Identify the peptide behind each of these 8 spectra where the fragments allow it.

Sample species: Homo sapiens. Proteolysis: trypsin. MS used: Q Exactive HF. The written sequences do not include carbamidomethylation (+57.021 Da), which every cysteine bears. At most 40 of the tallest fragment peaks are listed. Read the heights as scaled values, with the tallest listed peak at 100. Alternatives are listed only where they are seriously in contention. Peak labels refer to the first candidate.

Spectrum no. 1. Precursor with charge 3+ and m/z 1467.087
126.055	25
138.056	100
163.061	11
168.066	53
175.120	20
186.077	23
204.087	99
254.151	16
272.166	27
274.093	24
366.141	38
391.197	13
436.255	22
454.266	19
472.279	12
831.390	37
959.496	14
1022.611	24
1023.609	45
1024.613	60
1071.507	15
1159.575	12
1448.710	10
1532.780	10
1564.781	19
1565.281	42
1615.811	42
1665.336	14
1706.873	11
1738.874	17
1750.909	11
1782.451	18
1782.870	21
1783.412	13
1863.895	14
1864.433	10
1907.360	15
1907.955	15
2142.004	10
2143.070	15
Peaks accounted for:
m/z 1565.28: y28(2+)
m/z 1615.81: y29(2+)
m/z 831.39: y7
m/z 272.17: b3
m/z 175.12: y1
m/z 454.27: b5-18
m/z 1738.87: y31(2+)
m/z 254.15: b3-18
m/z 1071.51: y9-17
m/z 1665.34: y30(2+)
m/z 959.50: y8
m/z 1863.90: y33(2+)
m/z 391.20: y3
m/z 1159.58: y10
m/z 472.28: b5
m/z 1706.87: y31-64(2+)
Proposed peptides:
* ALSLSLSYSFVTPLTSM(ox)VITKPEGQEQSQ(deam)VAEKPVEDESR isolated at M+1, probability 25%
* ALSLSLSYSFVTPLTSM(ox)VITKPEGQ(deam)EQSQVAEKPVEDESR isolated at M+1, probability 25%
* ALSLSLSYSFVTPLTSM(ox)VITKPEGQEQ(deam)SQVAEKPVEDESR isolated at M+1, probability 20%
* ALSLSLSYSFVTPLTSM(ox)VITKPEGQEQSQVAEKPVEDESR isolated at M+2, probability 10%
The 1 Da shift has two readings: isotope or deamidation.

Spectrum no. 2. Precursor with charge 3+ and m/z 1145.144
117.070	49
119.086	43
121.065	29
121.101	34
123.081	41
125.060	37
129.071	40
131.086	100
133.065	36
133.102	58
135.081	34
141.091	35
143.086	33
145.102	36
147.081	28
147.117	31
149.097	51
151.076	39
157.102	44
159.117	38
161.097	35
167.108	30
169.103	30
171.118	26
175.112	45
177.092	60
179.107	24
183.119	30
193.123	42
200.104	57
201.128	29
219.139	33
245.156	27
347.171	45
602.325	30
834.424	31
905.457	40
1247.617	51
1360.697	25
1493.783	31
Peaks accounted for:
m/z 1247.62: y11
m/z 905.46: y8
m/z 834.42: y7
m/z 602.33: y5
m/z 1360.70: y12
Proposed peptides:
* DSSPAEECDDCDSCVMTLLNDLATMGEQLR isolated at M+1, probability 60%

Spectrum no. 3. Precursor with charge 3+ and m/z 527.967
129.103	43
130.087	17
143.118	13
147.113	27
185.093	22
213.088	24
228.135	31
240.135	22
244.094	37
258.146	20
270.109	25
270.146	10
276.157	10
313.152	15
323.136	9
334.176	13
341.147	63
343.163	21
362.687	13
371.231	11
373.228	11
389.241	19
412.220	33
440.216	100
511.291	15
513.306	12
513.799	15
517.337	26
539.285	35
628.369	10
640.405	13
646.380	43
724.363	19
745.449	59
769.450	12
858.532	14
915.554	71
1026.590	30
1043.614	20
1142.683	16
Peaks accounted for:
m/z 440.22: b5
m/z 915.55: y8
m/z 341.15: b4
m/z 745.45: y6
m/z 129.10: y1-18
m/z 646.38: y5
m/z 244.09: internal DGA
m/z 539.29: b6
m/z 412.22: a5
m/z 228.14: internal VQ
m/z 1026.59: y9-17
m/z 147.11: y1
m/z 517.34: y4
m/z 270.11: b3
m/z 213.09: b2
m/z 185.09: a2
m/z 343.16: internal DGAV
m/z 1043.61: y9
m/z 258.15: y2-18
m/z 389.24: y3
m/z 724.36: b8
m/z 130.09: y1-17
m/z 1142.68: y10
m/z 513.80: y9-17(2+)
m/z 511.29: a6
m/z 313.15: a4
m/z 858.53: y7
m/z 513.31: y9-18(2+)
m/z 373.23: y6(2+)
m/z 371.23: y3-18
m/z 276.16: y2
m/z 628.37: y5-18
m/z 323.14: b4-18
Proposed peptides:
* PDGAVVQGLVEKLEK, probability 99%
Termini: one end was not made by the enzyme
Order taken from the database: P1-D2

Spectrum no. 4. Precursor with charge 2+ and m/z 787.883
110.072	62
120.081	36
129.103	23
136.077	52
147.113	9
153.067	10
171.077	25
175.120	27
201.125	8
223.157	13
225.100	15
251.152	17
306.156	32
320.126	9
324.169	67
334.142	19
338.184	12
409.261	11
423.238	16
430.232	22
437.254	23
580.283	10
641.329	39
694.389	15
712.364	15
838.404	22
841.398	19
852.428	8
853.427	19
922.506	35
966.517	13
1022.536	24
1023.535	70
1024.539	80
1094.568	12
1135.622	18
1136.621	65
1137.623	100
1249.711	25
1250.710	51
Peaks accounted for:
m/z 136.08: imm Y
m/z 641.33: y6
m/z 120.08: imm F
m/z 922.51: y9
m/z 171.08: b2
m/z 129.10: y1-18
m/z 430.23: y4
m/z 334.14: b3
m/z 712.36: y7
m/z 153.07: b2-18
m/z 320.13: internal FGD
m/z 147.11: y1
Proposed peptides:
* (ac)-AGYFGDPLAPNPADK, probability 85%
Order taken from the database: A1-G2, F4-D6, P7-L8, P10-N11, P12-D14

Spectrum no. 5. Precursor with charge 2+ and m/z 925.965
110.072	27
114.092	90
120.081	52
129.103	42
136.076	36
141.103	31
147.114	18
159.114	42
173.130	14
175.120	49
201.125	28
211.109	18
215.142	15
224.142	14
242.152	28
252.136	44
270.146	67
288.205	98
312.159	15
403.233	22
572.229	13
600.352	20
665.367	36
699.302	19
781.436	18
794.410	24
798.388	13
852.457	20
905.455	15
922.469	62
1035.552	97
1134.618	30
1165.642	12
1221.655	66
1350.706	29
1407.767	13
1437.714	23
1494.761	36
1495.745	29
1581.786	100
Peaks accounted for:
m/z 1581.79: y14
m/z 288.21: y2
m/z 1035.55: y8
m/z 114.09: a1
m/z 270.15: b2
m/z 1221.66: y10
m/z 922.47: y7
m/z 175.12: y1
m/z 252.14: b2-18
m/z 136.08: imm Y
m/z 1494.76: y13
m/z 665.37: y5
m/z 1134.62: y9
m/z 1350.71: y11
m/z 242.15: a2
m/z 794.41: y6
m/z 403.23: y3
m/z 699.30: b7-18
Proposed peptides:
* (ac)-VQSGSESVIQEYVDLR, probability 80%

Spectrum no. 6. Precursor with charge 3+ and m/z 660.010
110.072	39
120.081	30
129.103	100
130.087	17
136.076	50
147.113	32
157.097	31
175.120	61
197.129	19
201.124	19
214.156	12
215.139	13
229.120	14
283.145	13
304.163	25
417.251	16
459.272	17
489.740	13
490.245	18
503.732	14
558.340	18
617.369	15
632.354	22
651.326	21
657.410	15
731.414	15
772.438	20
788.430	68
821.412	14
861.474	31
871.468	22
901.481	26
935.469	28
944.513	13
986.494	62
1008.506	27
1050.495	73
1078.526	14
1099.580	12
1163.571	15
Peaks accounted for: none made
Proposed peptides: unidentified

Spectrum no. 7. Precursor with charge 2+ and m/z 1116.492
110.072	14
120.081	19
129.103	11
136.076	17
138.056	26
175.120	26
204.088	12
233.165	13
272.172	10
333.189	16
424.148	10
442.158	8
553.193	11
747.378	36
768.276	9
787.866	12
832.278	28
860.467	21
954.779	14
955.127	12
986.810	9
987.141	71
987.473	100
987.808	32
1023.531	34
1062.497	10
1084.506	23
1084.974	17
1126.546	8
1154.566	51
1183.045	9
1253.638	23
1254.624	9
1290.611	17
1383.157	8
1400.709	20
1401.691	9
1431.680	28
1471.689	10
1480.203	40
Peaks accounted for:
m/z 1154.57: y10
m/z 747.38: y7
m/z 1023.53: y9
m/z 832.28: b8
m/z 175.12: y1
m/z 1253.64: y11
m/z 860.47: y8
m/z 1400.71: y12
m/z 120.08: imm F
m/z 136.08: imm Y
m/z 333.19: y3
m/z 553.19: b6-18
m/z 424.15: b5-18
m/z 442.16: b5
Proposed peptides:
* EN(-nh3)GGTENM(ox)FVMYLGNKDASR, probability 35%

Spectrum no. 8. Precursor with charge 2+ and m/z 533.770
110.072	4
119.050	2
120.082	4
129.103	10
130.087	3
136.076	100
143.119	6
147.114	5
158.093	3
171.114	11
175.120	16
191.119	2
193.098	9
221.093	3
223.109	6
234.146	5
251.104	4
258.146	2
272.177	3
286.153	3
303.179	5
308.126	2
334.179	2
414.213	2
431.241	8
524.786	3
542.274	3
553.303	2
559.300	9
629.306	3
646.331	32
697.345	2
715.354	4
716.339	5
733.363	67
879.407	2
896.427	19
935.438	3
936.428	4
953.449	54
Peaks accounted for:
m/z 136.08: imm Y
m/z 733.36: y6
m/z 953.45: y8
m/z 646.33: y5
m/z 896.43: y7
m/z 175.12: y1
m/z 171.11: b2
m/z 559.30: y4
m/z 193.10: internal GY-28
m/z 431.24: y3
m/z 223.11: internal YS-28
m/z 143.12: a2
m/z 303.18: y2
m/z 716.34: y6-17
m/z 936.43: y8-17
m/z 715.35: y6-18
m/z 251.10: internal YS
m/z 935.44: y8-18
m/z 286.15: y2-17
m/z 221.09: internal GY
m/z 629.31: y5-17
m/z 158.09: y1-17
m/z 542.27: y4-17
m/z 308.13: internal GYS
m/z 414.21: y3-17
m/z 334.18: b3
m/z 879.41: y7-17
Proposed peptides:
* LGYSSQQQR, probability 99%
Termini: one end was not made by the enzyme
Order taken from the database: none